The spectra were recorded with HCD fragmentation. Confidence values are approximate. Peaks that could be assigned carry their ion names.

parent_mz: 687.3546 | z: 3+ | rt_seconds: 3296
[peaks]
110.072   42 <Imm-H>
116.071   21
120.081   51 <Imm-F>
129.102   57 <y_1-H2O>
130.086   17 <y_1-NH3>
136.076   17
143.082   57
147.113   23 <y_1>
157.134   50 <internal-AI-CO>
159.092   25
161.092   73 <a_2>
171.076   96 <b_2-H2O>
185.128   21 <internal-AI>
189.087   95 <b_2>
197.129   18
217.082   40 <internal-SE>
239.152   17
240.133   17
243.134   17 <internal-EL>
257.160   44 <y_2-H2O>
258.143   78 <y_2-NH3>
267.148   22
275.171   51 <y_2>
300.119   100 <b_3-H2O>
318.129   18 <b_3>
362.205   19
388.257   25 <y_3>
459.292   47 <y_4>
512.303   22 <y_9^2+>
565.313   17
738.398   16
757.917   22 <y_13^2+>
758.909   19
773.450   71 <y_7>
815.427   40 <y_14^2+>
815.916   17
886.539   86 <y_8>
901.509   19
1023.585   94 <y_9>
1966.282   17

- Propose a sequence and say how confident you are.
  - TSELDNMFVHLTNVAIQK (prob. 0.99)

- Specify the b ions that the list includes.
  b2 and b3.